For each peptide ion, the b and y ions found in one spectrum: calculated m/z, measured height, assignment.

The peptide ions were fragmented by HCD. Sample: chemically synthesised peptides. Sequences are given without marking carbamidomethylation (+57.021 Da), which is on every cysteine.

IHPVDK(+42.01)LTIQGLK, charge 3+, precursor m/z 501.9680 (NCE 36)
147.1128 [29] "y1"; 251.1503 [83] "b2"; 260.1969 [12] "y2"; 317.2183 [42] "y3"; 348.2030 [2] "b3"
366.7056 [6] "b6++"; 445.2769 [38] "y4"; 447.2714 [8] "b4"; 558.3610 [39] "y5"; 562.2984 [13] "b5"
659.4086 [100] "y6"; 732.4039 [48] "b6"; 772.4927 [20] "y7"; 845.4880 [6] "b7"; 1057.6252 [5] "y9"

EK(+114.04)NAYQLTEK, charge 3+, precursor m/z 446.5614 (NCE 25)
147.1128 [15] "y1"; 245.6472 [5] "y4++"; 276.1554 [14] "y2"; 279.1375 [2] "b4++"; 309.6765 [3] "y5++"
360.6692 [4] "b5++"; 372.1878 [8] "b2"; 377.2031 [53] "y3"; 391.2082 [8] "y6++"; 424.6985 [3] "b6++"
486.2307 [9] "b3"; 490.2871 [97] "y4"; 557.2678 [26] "b4"; 618.3457 [100] "y5"; 720.3311 [20] "b5"
781.4091 [23] "y6"; 848.3897 [7] "b6"; 852.4462 [3] "y7"; 966.4891 [2] "y8"

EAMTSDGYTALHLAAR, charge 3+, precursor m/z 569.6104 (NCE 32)
175.1190 [16] "y1"; 201.0870 [53] "b2"; 246.1561 [13] "y2"; 284.1717 [17] "y5++"; 317.1932 [30] "y3"
332.1275 [7] "b3"; 340.7137 [9] "y6++"; 376.2323 [11] "y7++"; 426.7561 [31] "y8++"; 430.2773 [48] "y4"
433.1751 [2] "b4"; 508.2878 [14] "y9++"; 536.7985 [64] "y10++"; 567.3362 [86] "y5"; 594.3120 [63] "y11++"
637.8280 [100] "y12++"; 680.4202 [45] "y6"; 688.3519 [64] "y13++"; 751.4573 [48] "y7"; 753.8721 [14] "y14++"
789.3907 [2] "y15++"; 852.5050 [60] "y8"; 1015.5684 [7] "y9"; 1072.5898 [12] "y10"; 1187.6167 [7] "y11"
1274.6488 [6] "y12"

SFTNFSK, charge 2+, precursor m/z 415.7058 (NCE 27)
147.1128 [5] "y1"; 234.1448 [13] "y2"; 235.1077 [17] "b2"; 372.1898 [3] "y6++"; 381.2133 [14] "y3"
450.1983 [3] "b4"; 495.2562 [12] "y4"; 596.3038 [100] "y5"; 743.3723 [7] "y6"

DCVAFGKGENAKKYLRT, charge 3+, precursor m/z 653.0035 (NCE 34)
120.0655 [5] "y1"; 276.0649 [100] "b2"; 276.1666 [6] "y2"; 340.7081 [2] "y5++"; 375.1333 [27] "b3"
389.2507 [7] "y3"; 404.7556 [2] "y6++"; 440.2742 [1] "y7++"; 446.1704 [9] "b4"; 497.2956 [4] "y8++"
552.3140 [23] "y4"; 561.8170 [2] "y9++"; 590.3276 [16] "y10++"; 654.3751 [14] "y11++"; 680.4090 [22] "y5"
682.8859 [37] "y12++"; 756.4201 [33] "y13++"; 791.9387 [43] "y14++"; 808.5040 [9] "y6"; 841.4728 [13] "y15++"
879.5411 [4] "y7"; 993.5840 [6] "y8"; 1122.6266 [2] "y9"; 1179.6481 [12] "y10"

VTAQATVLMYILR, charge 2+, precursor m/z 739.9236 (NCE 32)
175.1190 [68] "y1"; 201.1234 [47] "b2"; 272.1605 [4] "b3"; 288.2030 [12] "y2"; 400.2191 [12] "b4"
401.2871 [12] "y3"; 471.2562 [11] "b5"; 564.3504 [32] "y4"; 572.3038 [4] "b6"; 671.3723 [2] "b7"
695.3909 [55] "y5"; 808.4750 [100] "y6"; 907.5434 [58] "y7"; 1008.5911 [100] "y8"; 1079.6282 [99] "y9"
1191.6442 [5] "b11"; 1207.6868 [27] "y10"; 1278.7239 [25] "y11"; 1379.7715 [3] "y12"

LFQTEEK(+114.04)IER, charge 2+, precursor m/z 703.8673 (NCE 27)
175.1190 [15] "y1"; 261.1598 [27] "b2"; 304.1616 [13] "y2"; 389.2183 [16] "b3"; 417.2456 [10] "y3"
490.2660 [6] "b4"; 573.7911 [32] "y8++"; 647.3253 [37] "y9++"; 659.3835 [14] "y4"; 788.4261 [26] "y5"
917.4687 [37] "y6"; 990.4891 [4] "b7"; 1018.5164 [100] "y7"; 1103.5731 [5] "b8"; 1146.5750 [60] "y8"

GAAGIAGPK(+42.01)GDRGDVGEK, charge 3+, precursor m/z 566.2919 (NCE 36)
129.0659 [22] "b2"; 147.1128 [19] "y1"; 200.1030 [13] "b3"; 257.1244 [29] "b4"; 276.1554 [5] "y2"
333.1768 [17] "y3"; 370.2085 [4] "b5"; 432.2453 [37] "y4"; 466.7253 [2] "y9++"; 551.7780 [2] "y10++"
600.3044 [39] "y11++"; 604.2937 [2] "y6"; 628.8151 [72] "y12++"; 664.3337 [100] "y13++"; 720.8757 [8] "y14++"
749.3864 [20] "y15++"; 760.3948 [8] "y7"; 784.9050 [6] "y16++"; 875.4218 [1] "y8"; 932.4432 [17] "y9"
1102.5487 [6] "y10"; 1199.6014 [8] "y11"; 1256.6229 [7] "y12"; 1327.6600 [3] "y13"

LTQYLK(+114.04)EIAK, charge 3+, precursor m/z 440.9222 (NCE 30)
147.1128 [77] "y1"; 215.1390 [58] "b2"; 218.1499 [88] "y2"; 331.2340 [33] "y3"; 343.1976 [16] "b3"
351.7109 [12] "y5++"; 408.2529 [33] "y6++"; 460.2766 [71] "y4"; 489.7846 [18] "y7++"; 506.2609 [28] "b4"
552.3084 [11] "b8++"; 604.3377 [25] "y9++"; 619.3450 [8] "b5"; 702.4145 [100] "y5"; 815.4985 [62] "y6"
978.5618 [96] "y7"

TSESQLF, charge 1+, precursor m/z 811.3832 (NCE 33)
166.0863 [78] "y1"; 189.0870 [100] "b2"; 279.1703 [63] "y2"; 318.1296 [75] "b3"; 405.1616 [75] "b4"
533.2202 [57] "b5"; 646.3043 [43] "b6"

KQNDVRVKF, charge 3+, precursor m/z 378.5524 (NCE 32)
166.0863 [100] "y1"; 257.1608 [6] "b2"; 294.1812 [18] "y2"; 324.7132 [73] "y5++"; 371.2037 [19] "b3"
420.7379 [18] "b7++"; 486.2307 [39] "b4"; 549.3508 [24] "y4"; 648.4191 [24] "y5"; 763.4461 [23] "y6"
840.4686 [26] "b7"; 877.4890 [13] "y7"

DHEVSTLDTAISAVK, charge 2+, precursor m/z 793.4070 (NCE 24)
147.1128 [8] "y1"; 246.1812 [6] "y2"; 253.0931 [81] "b2"; 317.2183 [4] "y3"; 382.1357 [85] "b3"
404.2504 [18] "y4"; 481.2041 [68] "b4"; 499.7249 [2] "b9++"; 517.3344 [5] "y5"; 535.2435 [4] "b10++"
568.2361 [16] "b5"; 588.3715 [4] "y6"; 591.7855 [6] "b11++"; 635.3015 [3] "b12++"; 667.3641 [2] "y13++"
669.2839 [6] "b6"; 689.4192 [13] "y7"; 720.3542 [3] "b14++"; 735.8936 [34] "y14++"; 782.3679 [10] "b7"
804.4462 [25] "y8"; 897.3948 [8] "b8"; 917.5302 [19] "y9"; 998.4425 [3] "b9"; 1018.5779 [27] "y10"
1069.4796 [6] "b10"; 1105.6100 [100] "y11"; 1182.5637 [11] "b11"; 1204.6783 [59] "y12"; 1269.5957 [2] "b12"
1333.7209 [56] "y13"; 1340.6328 [2] "b13"; 1439.7013 [6] "b14"